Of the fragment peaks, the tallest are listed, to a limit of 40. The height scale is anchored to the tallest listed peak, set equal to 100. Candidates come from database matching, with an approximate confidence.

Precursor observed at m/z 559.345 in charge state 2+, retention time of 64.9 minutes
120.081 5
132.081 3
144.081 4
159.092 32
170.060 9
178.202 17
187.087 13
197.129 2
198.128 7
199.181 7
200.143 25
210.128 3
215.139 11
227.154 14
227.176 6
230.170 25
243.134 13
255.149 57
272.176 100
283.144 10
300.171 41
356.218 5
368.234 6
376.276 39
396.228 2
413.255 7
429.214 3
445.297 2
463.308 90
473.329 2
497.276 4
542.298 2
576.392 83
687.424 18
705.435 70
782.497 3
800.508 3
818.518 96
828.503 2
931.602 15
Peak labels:
m/z 376.276: y1
m/z 463.308: y2
m/z 576.392: y3
m/z 705.435: y4
m/z 818.518: y5
m/z 931.602: y6
m/z 300.171: b2
m/z 413.255: b3
m/z 542.298: b4
m/z 445.297: y2-H2O
m/z 687.424: y4-H2O
m/z 800.508: y5-H2O
m/z 272.176: a2
m/z 199.181: internal LL-CO
m/z 215.139: internal LE-CO
m/z 227.176: internal LL
m/z 243.134: internal LE
m/z 356.218: internal LLE
m/z 159.092: immonium W
m/z 230.170: tag ion
Peptide call: WLLELSK[+229.1629], probability 0.99
Elemental formula: C51[13C]4H89N10[15N]O13; Theoretical neutral mass: 1116.6746 Da; Bond coverage: 6 of 6; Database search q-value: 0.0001; Protein: Glycogen debranching enzyme (Agl, F8VPN4); Position in protein: 1296-1302; Taxon: Mus musculus; Order not shown by the fragments: none

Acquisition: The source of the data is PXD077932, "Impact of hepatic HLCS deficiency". Source species: Mus musculus. Sample conditions: run type: fraction series; material: liver; genotype: Hlcs floxed; time: 24 h fasted; tmt mix: eGFP-injected control and iCre-injected Hlcs liver knockout; fraction: 10. The digesting enzyme was trypsin. For these measurements the instrument was Orbitrap Fusion Lumos and fragmentation was done by HCD.